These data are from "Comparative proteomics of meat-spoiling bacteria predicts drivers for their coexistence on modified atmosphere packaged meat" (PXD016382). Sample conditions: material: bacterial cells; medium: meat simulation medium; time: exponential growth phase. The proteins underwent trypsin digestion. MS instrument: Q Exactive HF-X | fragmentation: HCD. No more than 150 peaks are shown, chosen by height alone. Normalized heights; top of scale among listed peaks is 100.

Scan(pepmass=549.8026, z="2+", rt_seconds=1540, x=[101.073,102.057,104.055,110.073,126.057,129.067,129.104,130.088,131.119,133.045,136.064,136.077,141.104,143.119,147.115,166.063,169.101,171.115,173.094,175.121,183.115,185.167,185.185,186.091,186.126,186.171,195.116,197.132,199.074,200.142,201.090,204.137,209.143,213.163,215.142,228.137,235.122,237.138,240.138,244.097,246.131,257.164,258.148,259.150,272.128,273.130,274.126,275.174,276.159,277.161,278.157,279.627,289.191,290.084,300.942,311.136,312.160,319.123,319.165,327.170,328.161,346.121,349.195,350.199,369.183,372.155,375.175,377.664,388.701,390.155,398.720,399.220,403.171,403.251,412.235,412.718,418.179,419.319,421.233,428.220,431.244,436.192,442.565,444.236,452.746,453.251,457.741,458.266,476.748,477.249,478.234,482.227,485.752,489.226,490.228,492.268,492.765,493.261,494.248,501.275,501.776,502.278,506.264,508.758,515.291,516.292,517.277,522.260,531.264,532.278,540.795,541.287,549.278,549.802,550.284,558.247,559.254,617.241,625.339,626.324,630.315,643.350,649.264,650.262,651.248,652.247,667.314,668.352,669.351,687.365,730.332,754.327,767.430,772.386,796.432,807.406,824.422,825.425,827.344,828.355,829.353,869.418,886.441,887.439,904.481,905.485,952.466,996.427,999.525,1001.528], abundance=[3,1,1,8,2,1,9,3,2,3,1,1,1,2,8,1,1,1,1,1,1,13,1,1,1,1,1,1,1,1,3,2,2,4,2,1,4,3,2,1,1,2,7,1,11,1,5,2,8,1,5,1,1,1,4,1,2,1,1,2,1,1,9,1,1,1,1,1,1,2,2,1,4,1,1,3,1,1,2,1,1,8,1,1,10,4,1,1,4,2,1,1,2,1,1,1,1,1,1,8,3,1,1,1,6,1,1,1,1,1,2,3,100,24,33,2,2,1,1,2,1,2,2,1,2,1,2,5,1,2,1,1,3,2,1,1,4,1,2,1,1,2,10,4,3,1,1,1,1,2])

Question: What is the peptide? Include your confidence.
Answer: VINEQPEAAK - 99%

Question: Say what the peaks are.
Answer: 549.802 (prec++), 185.167 (a2), 272.128 (int(EAA)), 886.441 (y8), 129.104 (y1-H2O), 147.115 (y1), 258.148 (y5++), 515.291 (y5), 213.163 (b2), 887.439 (y8 isotope), 541.287 (prec-NH3++), 101.073 (Q immonium), 130.088 (y1-NH3), 540.795 (prec-H2O++), 772.386 (y7), 869.418 (y8-NH3), 626.324 (y6-NH3), 643.350 (y6), 273.130 (int(EAA) isotope), 102.057 (E immonium), 372.155 (int(NEQ)), 516.292 (y5 isotope), 200.142 (y2-H2O), 625.339 (y6-H2O), 369.183 (int(PEAA)), 999.525 (y9), 289.191 (y3)

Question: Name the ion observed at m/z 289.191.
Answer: m/z 289.191: y3, the last 3 residues (AAK), charge 1+.

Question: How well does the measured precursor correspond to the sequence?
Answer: The theoretical m/z is 549.7931, which gives an error of +17.2 ppm.